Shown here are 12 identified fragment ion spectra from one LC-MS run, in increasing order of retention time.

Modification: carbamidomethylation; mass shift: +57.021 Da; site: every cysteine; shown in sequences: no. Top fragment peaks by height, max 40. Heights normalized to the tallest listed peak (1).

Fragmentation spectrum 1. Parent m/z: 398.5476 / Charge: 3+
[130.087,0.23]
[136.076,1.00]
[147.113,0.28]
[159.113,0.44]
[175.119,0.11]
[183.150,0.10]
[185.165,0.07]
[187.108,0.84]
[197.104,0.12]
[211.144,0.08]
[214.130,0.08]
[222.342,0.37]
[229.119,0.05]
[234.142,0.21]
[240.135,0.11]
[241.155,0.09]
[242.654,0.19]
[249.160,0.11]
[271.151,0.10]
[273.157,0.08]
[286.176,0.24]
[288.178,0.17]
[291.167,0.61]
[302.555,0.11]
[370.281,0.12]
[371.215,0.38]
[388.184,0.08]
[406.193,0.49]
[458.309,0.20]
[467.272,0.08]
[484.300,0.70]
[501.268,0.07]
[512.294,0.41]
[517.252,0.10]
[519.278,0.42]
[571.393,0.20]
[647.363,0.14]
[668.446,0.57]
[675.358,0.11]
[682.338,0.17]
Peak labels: 147.113 [y1], 234.142 [y2], 291.167 [y3], 406.193 [y4], 519.278 [y5], 682.338 [y6], 214.130 [b2], 271.151 [b3], 512.294 [b5], 675.358 [b6], 130.087 [y1-NH3], 273.157 [y3-H2O], 388.184 [y4-H2O], 501.268 [y5-H2O], 197.104 [b2-NH3], 484.300 [a5], 647.363 [a6], 229.119 [LD internal], 136.076 [imm Y]
Candidate: GRGQIYLDGSK [near certain]

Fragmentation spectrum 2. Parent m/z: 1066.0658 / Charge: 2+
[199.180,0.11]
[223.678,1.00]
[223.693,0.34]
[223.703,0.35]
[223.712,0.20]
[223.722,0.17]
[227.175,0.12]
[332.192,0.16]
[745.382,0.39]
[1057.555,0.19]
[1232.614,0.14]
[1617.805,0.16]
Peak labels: 332.192 [y3], 745.382 [y7], 1232.614 [y11], 1617.805 [y14], 227.175 [b2], 199.180 [a2], 1057.555 [precursor-NH3^2]
Candidate: ILSSIEQKEETKGNELNAK [very likely]

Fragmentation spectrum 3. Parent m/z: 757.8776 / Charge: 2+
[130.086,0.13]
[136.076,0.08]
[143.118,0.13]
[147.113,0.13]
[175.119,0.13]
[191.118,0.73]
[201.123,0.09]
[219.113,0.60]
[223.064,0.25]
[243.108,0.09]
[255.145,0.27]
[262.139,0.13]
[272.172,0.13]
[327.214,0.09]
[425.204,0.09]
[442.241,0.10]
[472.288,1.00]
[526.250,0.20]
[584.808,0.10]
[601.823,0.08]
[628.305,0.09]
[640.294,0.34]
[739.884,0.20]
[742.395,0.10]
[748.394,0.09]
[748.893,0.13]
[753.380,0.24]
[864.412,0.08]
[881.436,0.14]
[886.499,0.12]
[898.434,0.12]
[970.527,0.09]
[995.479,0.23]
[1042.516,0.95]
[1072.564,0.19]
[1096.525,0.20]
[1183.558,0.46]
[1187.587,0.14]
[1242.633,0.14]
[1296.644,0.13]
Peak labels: 147.113 [y1], 262.139 [y2], 425.204 [y3], 526.250 [y4], 640.294 [y5], 753.380 [y6], 881.436 [y7], 995.479 [y8], 1096.525 [y9], 1183.558 [y10], 1296.644 [y11], 219.113 [b2], 130.086 [y1-NH3], 864.412 [y7-NH3], 191.118 [a2], 201.123 [LS internal], 243.108 [NQ internal], 136.076 [imm Y]
Candidate: AFLSTNQLNTYDK [near certain]
Likely co-fragmented peptide: GLRDGESVLDLSPR, charge 2, m/z 757.40; its peaks: 175.119 [y1], 272.172 [y2], 327.214 [b3], 442.241 [b4], 472.288 [y4], 628.305 [b6], 886.499 [y8], 1042.516 [b10], 1072.564 [y10], 1187.587 [y11], 1242.633 [b12]

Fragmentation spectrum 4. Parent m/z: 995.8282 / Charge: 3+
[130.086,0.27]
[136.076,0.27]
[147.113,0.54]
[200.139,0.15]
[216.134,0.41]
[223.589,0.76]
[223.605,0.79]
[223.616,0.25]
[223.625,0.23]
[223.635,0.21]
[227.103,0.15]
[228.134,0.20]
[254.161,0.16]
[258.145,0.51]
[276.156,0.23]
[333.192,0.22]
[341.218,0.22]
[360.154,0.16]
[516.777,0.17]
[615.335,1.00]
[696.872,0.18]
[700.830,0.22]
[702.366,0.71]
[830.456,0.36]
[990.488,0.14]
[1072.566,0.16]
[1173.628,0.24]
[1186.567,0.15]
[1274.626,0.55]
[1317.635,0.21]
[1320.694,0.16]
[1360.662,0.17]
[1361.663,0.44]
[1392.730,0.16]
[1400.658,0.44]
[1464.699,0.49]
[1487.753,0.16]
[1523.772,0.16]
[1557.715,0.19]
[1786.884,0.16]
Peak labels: 147.113 [y1], 276.156 [y2], 615.335 [y5], 702.366 [y6], 830.456 [y7], 1072.566 [y9], 254.161 [b2], 1173.628 [b10], 1320.694 [b11], 130.086 [y1-NH3], 258.145 [y2-H2O], 136.076 [imm Y]
Candidate: RPSKPTETYIFAMFDENQKSPEIEK [very likely]

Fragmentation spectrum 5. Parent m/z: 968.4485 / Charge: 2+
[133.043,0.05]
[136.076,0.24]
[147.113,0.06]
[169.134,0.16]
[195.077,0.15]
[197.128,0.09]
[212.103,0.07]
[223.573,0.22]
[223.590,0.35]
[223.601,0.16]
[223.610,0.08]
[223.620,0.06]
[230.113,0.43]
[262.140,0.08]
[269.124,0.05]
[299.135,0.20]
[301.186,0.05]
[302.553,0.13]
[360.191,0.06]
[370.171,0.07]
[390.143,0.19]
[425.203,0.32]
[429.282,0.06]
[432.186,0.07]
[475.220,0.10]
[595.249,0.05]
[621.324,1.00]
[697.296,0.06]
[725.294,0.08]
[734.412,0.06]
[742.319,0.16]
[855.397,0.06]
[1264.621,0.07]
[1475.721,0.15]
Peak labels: 147.113 [y1], 262.140 [y2], 425.203 [y3], 621.324 [y5], 734.412 [y6], 1264.621 [y10], 1475.721 [y12], 230.113 [b2], 390.143 [b3], 212.103 [b2-H2O], 169.134 [PV-CO internal], 197.128 [PV internal], 269.124 [PNG internal], 360.191 [PVY internal], 432.186 [PNGY internal], 475.220 [PVYD internal], 595.249 [PNGYY internal], 742.319 [PNGYYF internal], 133.043 [imm C(cam)], 136.076 [imm Y]
Candidate: TQCAPNGYYFIPVYDK [near certain]

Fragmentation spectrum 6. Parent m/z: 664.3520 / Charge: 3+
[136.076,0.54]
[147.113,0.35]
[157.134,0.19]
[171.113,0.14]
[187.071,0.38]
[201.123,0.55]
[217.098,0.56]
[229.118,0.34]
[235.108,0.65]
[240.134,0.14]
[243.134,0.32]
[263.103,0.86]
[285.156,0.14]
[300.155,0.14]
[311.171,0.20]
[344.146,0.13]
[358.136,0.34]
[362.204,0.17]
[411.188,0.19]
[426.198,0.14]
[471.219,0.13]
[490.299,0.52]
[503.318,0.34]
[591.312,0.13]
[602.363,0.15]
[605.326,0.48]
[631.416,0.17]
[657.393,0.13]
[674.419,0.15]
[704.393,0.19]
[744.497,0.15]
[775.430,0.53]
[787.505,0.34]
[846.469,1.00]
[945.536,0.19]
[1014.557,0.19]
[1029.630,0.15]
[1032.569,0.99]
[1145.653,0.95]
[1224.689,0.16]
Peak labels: 147.113 [y1], 362.204 [y4], 490.299 [y5], 605.326 [y6], 704.393 [y7], 775.430 [y8], 846.469 [y9], 945.536 [y10], 1032.569 [y11], 1145.653 [y12], 263.103 [b2], 1014.557 [y11-H2O], 235.108 [a2], 171.113 [GI internal], 187.071 [DA internal], 201.123 [LS internal], 229.118 [DI internal], 285.156 [NGI internal], 300.155 [IDA internal], 344.146 [DID internal], 358.136 [DANG internal]
Candidate: FDIDANGILSVAAVDKGTGK [near certain]

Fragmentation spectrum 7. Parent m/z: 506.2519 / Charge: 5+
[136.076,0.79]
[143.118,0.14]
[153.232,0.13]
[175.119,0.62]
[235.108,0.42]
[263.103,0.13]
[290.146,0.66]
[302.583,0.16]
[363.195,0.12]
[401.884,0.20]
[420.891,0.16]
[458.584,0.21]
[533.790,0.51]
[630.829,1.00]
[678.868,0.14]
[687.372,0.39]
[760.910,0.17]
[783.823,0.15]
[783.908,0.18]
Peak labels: 175.119 [y1], 290.146 [y2], 533.790 [y9^2], 401.884 [y10^3], 630.829 [y11^2], 420.891 [y11^3], 687.372 [y12^2], 458.584 [y12^3], 760.910 [y13^2], 678.868 [y12-NH3^2], 235.108 [DF-CO internal], 263.103 [DF internal], 136.076 [imm Y]
Candidate: YGLDDNTIDFIGHALALHRDDR [very likely]

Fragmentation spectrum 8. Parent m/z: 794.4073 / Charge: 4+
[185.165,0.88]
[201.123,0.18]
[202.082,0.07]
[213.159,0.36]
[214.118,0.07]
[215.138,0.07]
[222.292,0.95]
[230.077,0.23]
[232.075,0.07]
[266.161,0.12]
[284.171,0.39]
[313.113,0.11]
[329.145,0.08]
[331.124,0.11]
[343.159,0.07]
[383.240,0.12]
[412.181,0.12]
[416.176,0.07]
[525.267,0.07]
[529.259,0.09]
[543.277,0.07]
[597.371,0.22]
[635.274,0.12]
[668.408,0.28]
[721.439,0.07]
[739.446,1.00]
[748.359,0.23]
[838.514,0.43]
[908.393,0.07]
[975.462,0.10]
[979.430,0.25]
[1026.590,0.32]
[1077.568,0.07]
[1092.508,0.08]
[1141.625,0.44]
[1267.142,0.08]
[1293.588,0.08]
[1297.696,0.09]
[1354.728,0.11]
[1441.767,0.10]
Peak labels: 284.171 [y2], 383.240 [y3], 597.371 [y5], 668.408 [y6], 739.446 [y7], 838.514 [y8], 1026.590 [y10], 1141.625 [y11], 1354.728 [y14], 1441.767 [y15], 1267.142 [y25^2], 213.159 [b2], 543.277 [b5], 266.161 [y2-H2O], 721.439 [y7-H2O], 525.267 [b5-H2O], 185.165 [a2], 201.123 [TV internal], 202.082 [SGG internal], 214.118 [GGV internal], 215.138 [TL internal], 230.077 [ND internal], 232.075 [CA internal], 313.113 [NDT-H2O internal], 329.145 [GGVD internal], 331.124 [NDT internal], 343.159 [IND internal]
Candidate: VINDTVGPDEHVICALSGGVDSTVAATLVHK [very likely]

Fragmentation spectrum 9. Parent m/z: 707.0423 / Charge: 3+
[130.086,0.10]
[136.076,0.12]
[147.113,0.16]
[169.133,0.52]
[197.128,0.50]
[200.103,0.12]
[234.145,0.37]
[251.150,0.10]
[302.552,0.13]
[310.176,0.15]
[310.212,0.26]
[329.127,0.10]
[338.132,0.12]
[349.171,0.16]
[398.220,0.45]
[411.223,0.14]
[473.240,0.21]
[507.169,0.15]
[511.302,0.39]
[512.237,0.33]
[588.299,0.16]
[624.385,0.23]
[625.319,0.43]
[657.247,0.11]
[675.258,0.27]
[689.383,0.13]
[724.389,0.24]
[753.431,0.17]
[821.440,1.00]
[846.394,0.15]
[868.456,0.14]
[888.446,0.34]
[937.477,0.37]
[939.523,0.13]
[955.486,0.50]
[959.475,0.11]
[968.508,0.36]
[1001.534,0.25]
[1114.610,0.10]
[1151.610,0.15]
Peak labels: 147.113 [y1], 234.145 [y2], 349.171 [y3], 512.237 [y4], 625.319 [y5], 724.389 [y6], 821.440 [y7], 411.223 [y7^2], 968.508 [y8], 398.220 [b3], 511.302 [b4], 624.385 [b5], 753.431 [b6], 868.456 [b7], 955.486 [b8], 1151.610 [b10], 130.086 [y1-NH3], 937.477 [b8-H2O], 169.133 [PV-CO internal], 197.128 [PV internal], 251.150 [LH internal], 310.212 [PVL internal], 588.299 [PVLYD internal], 136.076 [imm Y]
Candidate: FLHIIEDSPVFPVLYDSK [near certain]

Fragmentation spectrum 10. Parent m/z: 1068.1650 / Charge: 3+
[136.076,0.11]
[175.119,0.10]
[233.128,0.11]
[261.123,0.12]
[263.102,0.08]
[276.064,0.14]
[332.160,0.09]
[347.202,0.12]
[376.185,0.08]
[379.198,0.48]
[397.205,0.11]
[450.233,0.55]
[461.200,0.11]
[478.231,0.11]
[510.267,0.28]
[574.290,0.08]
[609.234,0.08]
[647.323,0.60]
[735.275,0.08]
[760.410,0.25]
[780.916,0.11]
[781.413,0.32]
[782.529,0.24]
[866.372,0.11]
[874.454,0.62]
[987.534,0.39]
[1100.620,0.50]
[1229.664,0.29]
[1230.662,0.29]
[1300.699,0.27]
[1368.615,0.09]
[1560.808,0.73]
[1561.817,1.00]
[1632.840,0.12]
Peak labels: 175.119 [y1], 347.202 [y3], 510.267 [y4], 647.323 [y5], 760.410 [y6], 874.454 [y7], 987.534 [y8], 1100.620 [y9], 1229.664 [y10], 1300.699 [y11], 1560.808 [y13], 780.916 [y13^2], 478.231 [b5], 866.372 [b8], 735.275 [b7-H2O], 450.233 [a5], 233.128 [PY-CO internal], 261.123 [PY internal], 276.064 [CD internal], 332.160 [APY internal], 461.200 [EAPY internal], 574.290 [PYAEL internal], 136.076 [imm Y], 1230.662 [y10 iso1], 1561.817 [y13 iso1]
Candidate: SGLGYCDIAEGFGDEAPYAELINIHYTAR [very likely]

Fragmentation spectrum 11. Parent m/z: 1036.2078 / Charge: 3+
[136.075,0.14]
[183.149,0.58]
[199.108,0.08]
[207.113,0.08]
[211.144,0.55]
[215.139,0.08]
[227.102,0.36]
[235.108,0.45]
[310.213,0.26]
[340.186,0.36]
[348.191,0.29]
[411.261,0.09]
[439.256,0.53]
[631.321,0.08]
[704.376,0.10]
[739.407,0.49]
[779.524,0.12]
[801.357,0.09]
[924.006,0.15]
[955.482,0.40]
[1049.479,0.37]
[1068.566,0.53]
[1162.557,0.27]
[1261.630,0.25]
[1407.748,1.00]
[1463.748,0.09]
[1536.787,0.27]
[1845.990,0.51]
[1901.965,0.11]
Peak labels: 739.407 [y7], 955.482 [y9], 1068.566 [y10], 1407.748 [y13], 704.376 [y13^2], 1536.787 [y14], 1845.990 [y17], 235.108 [b2], 348.191 [b3], 1049.479 [b9], 1162.557 [b10], 1261.630 [b11], 207.113 [a2], 183.149 [PI-CO internal], 199.108 [EP-CO internal], 211.144 [PI internal], 215.139 [LT internal], 227.102 [EP internal], 310.213 [LVP internal], 340.186 [PEI internal], 439.256 [PIVE internal], 136.075 [imm Y]
Candidate: YAIICQENGLVPIVEPEILTDGAHDIVK [very likely]

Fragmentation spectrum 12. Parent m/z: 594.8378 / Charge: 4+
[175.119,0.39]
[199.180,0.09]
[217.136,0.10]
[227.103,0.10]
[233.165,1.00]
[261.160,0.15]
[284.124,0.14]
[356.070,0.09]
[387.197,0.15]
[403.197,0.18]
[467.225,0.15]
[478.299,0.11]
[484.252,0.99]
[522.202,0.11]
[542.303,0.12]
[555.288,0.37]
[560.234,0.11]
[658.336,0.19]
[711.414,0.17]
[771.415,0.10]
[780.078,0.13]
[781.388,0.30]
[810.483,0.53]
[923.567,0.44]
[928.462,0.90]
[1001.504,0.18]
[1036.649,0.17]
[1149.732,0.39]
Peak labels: 175.119 [y1], 387.197 [y3], 484.252 [y4], 555.288 [y5], 1001.504 [y9], 711.414 [b8], 810.483 [b9], 923.567 [b10], 1036.649 [b11], 1149.732 [b12], 467.225 [y4-NH3], 227.103 [PE internal], 284.124 [PEG internal], 560.234 [PEGFE internal]
Candidate: KGALNVGAVLILPEGFELAPPDR [very likely]

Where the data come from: The sample originates from Cajanus cajan. Experimental condition: material: leaf. Protease used: trypsin. Data were collected on Q Exactive HF.